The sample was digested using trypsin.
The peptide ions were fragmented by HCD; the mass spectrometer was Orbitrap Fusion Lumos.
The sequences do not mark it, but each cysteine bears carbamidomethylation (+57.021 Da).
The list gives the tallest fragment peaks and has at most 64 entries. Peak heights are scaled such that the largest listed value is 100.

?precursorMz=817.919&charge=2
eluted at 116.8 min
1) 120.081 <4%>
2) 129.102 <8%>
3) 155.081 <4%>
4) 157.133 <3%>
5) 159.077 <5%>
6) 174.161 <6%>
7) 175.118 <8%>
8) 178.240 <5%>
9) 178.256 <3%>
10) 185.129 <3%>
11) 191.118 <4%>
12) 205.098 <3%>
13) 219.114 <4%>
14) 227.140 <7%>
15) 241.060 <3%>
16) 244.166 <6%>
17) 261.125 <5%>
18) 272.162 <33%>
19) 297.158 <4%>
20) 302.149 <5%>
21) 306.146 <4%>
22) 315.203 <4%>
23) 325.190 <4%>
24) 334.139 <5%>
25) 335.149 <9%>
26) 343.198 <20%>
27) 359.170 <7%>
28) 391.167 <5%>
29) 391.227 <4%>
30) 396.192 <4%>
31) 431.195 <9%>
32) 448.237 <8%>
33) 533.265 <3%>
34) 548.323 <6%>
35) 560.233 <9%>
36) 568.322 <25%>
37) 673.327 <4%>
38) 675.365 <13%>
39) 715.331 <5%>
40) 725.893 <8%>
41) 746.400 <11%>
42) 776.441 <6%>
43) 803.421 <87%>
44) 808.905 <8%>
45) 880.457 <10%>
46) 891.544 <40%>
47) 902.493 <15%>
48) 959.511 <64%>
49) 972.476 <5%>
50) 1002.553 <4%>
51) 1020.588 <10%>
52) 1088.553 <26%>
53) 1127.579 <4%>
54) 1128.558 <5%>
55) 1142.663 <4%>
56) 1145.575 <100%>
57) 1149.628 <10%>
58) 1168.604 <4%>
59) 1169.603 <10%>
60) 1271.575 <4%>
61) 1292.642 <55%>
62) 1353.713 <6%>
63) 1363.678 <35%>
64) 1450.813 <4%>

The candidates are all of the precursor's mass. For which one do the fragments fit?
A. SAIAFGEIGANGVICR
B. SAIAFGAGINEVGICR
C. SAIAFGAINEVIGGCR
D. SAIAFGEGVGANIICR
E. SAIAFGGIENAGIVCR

SAIAFGEGVGANIICR, option D. Matched b and y ion counts: 11 for A, 10 for B, 9 for C, 15 for D and 10 for E.

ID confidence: 99%
Fragment annotation: 120.08 = imm. F, 157.13 = int(AI-28), 159.08 = b2, 175.12 = y1, 185.13 = int(AI), 191.12 = int(AF-28), 205.10 = int(FG), 219.11 = int(AF), 244.17 = a3, 272.16 = b3, 315.20 = a4, 325.19 = b4-18, 334.14 = int(FGE), 335.15 = y2, 343.20 = b4, 448.24 = y3, 675.37 = y5, 746.40 = y6, 803.42 = y7, 902.49 = y8, 959.51 = y9, 1088.55 = y10, 1128.56 = y11-17, 1145.58 = y11, 1169.60 = b13-18, 1292.64 = y12, 1363.68 = y13